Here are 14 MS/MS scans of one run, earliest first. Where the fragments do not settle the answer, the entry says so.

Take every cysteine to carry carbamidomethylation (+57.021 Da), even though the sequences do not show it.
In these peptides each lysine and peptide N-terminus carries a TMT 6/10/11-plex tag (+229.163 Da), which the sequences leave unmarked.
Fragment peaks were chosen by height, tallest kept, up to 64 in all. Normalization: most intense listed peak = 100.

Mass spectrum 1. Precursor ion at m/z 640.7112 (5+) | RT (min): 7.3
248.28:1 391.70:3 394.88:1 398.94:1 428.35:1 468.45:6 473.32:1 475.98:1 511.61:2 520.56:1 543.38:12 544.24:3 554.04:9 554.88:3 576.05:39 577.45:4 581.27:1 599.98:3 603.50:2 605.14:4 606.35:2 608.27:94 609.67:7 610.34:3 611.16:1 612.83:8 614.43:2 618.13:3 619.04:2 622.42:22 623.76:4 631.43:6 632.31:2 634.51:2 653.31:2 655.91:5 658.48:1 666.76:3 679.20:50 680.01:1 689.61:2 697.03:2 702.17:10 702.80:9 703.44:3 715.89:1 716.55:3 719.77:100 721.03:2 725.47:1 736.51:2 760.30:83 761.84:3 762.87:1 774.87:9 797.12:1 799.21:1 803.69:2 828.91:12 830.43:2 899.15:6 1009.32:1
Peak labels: none
Call: no peptide assigned

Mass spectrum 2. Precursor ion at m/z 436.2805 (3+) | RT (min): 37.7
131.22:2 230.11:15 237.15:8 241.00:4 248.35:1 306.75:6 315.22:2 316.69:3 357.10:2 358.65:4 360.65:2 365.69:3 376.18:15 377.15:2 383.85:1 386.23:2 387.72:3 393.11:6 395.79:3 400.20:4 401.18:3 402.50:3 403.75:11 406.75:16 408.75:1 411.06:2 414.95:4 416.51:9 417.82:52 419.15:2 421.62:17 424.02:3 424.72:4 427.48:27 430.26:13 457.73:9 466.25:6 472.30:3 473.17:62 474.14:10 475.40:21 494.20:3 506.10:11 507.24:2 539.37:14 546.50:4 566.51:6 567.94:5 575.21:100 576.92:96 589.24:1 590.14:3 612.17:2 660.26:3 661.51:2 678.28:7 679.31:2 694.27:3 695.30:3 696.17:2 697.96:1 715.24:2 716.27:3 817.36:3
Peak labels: none
Call: not identified

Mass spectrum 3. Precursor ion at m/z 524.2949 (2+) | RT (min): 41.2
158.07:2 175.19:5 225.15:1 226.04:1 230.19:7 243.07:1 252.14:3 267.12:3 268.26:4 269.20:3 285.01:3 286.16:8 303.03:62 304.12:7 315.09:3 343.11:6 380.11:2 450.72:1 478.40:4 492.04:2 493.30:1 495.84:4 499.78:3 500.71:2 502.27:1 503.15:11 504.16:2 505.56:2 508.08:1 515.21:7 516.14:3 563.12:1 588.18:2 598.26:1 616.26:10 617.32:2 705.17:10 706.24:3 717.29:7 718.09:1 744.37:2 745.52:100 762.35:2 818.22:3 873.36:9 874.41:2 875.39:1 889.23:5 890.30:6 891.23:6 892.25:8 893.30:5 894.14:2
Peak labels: none
Call: none found

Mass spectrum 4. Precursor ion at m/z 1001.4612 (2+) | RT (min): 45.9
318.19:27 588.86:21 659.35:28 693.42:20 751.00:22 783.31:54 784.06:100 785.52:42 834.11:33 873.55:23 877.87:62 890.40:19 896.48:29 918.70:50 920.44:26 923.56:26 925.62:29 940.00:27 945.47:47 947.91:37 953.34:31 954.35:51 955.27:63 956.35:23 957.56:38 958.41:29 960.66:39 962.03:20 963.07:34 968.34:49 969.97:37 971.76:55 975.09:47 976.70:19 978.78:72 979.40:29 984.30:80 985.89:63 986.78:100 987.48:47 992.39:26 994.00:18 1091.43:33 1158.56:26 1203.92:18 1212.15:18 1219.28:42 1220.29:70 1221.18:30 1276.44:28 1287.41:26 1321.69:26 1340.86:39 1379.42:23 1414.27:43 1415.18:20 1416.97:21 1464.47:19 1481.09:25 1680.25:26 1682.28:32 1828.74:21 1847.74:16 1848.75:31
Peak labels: 783.31 (y6) | 659.35 (b5-NH3) | 992.39 (prec-H2O++)
Call: SSGQSNSNLDTCAEFR
Reliability: 0.90
Could also be: none

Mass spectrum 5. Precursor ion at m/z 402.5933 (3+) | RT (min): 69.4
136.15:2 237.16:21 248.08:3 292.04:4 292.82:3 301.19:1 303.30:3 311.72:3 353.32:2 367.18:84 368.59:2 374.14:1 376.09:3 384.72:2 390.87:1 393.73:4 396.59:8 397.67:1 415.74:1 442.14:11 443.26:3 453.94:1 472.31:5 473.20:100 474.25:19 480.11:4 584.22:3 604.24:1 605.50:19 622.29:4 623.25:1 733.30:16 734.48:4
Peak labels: none
Call: no confident match

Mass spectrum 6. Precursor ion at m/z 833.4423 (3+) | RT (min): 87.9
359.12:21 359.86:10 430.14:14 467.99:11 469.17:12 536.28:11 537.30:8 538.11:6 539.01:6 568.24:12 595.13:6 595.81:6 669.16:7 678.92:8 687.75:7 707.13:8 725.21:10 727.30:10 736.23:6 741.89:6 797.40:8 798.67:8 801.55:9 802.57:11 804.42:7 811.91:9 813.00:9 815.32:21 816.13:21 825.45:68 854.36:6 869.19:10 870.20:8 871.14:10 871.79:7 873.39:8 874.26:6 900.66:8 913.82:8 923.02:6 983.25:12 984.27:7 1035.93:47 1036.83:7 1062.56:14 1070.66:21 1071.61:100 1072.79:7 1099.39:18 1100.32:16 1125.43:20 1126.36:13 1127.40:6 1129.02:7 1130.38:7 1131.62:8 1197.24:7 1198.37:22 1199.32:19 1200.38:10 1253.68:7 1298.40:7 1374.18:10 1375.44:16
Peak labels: none
Call: not identified

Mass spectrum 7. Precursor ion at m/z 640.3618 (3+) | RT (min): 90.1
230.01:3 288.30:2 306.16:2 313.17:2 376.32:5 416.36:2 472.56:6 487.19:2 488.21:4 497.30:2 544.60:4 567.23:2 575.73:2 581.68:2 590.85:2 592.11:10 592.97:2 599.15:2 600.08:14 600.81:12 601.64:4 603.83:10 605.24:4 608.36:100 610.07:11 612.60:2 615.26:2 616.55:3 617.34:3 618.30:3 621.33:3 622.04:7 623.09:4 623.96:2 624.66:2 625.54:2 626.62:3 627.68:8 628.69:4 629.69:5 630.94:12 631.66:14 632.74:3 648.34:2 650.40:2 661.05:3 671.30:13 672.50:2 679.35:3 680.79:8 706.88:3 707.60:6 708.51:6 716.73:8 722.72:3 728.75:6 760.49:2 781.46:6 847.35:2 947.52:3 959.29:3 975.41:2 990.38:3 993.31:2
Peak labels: none
Call: not identified

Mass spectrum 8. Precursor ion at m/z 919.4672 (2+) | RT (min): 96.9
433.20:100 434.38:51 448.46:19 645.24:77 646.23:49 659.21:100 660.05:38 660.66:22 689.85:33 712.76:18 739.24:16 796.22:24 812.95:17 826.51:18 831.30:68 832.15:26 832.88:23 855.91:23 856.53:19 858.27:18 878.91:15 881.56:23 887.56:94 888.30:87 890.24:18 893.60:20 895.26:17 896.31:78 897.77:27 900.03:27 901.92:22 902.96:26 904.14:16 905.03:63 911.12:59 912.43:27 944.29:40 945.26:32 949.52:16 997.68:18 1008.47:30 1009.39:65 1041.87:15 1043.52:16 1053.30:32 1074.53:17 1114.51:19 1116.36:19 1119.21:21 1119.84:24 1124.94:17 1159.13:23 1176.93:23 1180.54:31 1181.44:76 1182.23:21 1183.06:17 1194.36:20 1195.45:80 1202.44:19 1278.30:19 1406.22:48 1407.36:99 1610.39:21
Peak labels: none
Call: none found

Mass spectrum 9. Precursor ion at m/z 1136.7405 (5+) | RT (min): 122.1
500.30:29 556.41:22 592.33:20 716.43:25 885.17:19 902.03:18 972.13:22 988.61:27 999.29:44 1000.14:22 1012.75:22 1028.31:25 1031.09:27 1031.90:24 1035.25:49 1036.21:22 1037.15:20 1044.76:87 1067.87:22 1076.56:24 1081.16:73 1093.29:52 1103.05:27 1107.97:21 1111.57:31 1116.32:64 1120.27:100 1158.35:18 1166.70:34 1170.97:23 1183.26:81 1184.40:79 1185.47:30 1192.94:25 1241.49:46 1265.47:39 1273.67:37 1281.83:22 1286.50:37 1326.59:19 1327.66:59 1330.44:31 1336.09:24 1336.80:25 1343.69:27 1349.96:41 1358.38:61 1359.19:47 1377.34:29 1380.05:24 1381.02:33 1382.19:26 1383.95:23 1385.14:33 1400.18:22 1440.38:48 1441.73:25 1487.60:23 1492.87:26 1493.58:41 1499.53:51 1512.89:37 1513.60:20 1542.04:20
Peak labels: none
Call: no peptide assigned

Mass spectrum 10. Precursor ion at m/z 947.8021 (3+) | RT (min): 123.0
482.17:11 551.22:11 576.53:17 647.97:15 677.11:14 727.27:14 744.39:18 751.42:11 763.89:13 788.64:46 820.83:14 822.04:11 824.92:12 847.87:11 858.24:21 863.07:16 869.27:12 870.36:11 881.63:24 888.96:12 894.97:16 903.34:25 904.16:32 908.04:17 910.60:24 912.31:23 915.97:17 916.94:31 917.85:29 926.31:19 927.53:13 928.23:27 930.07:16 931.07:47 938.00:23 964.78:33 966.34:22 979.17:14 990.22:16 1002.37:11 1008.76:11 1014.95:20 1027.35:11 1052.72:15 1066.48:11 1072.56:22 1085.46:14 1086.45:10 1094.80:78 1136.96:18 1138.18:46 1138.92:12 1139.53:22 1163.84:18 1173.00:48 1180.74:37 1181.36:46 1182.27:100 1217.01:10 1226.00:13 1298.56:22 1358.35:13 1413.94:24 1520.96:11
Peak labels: none
Call: no confident match

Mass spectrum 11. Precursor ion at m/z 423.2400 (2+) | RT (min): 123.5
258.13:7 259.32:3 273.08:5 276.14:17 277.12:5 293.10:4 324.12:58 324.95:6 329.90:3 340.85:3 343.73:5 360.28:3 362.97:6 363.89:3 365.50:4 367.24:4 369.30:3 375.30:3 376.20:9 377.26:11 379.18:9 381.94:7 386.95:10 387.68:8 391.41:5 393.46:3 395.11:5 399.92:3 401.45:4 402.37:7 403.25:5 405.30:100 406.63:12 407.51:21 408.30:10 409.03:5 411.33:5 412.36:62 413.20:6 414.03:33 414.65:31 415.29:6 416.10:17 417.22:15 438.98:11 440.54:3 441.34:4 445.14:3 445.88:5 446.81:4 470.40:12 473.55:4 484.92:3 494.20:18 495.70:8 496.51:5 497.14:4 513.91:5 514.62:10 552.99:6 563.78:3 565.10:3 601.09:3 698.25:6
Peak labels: none
Call: unknown

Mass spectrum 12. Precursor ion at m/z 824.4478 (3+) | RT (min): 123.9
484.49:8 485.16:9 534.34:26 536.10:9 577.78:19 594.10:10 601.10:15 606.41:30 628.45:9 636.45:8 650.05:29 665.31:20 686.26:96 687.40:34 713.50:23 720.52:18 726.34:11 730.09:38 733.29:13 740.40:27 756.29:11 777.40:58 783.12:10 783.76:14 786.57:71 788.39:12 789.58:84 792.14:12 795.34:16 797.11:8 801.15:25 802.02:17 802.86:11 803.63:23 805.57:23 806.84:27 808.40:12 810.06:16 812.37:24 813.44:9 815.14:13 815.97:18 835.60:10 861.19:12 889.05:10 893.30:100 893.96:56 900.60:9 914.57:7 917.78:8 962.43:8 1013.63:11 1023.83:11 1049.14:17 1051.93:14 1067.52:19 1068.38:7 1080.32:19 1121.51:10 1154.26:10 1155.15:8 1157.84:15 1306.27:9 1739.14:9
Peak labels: none
Call: no reliable match

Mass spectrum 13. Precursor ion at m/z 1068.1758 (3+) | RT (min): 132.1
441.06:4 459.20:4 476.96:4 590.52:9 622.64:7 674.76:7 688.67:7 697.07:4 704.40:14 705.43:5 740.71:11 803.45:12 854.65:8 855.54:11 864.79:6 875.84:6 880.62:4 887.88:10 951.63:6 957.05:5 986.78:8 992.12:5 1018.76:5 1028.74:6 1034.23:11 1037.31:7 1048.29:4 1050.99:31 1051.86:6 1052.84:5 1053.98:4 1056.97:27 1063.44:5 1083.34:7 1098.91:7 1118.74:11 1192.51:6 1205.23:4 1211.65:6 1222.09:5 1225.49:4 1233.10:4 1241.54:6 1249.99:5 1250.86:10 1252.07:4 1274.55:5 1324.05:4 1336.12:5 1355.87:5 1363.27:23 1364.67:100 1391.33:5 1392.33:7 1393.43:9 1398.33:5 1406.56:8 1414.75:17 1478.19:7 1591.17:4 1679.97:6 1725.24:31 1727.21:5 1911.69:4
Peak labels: none
Call: no reliable match

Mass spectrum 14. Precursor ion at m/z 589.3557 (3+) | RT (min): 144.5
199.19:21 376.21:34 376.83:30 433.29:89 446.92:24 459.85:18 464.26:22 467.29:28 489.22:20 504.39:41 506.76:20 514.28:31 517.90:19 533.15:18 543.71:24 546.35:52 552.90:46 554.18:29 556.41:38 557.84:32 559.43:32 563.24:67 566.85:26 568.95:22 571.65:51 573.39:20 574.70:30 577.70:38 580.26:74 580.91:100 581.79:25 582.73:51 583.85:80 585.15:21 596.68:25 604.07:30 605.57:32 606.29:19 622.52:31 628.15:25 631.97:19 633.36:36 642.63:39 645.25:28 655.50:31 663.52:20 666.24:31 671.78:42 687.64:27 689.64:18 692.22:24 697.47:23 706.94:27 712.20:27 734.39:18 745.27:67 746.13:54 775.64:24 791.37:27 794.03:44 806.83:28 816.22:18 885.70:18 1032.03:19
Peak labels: none
Call: no peptide assigned

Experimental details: Species in the dataset: Homo sapiens and Mus musculus. Sample details: material: hippocampus; tmt channels: Ubqln2 knockout and wild type littermates mixed; method: TMT10-plex SPS-MS3, Orbitrap Fusion; fraction: 6. The protease here was trypsin. Fragment ions were generated by CID. Fragment m/z values are accurate only to about 0.5.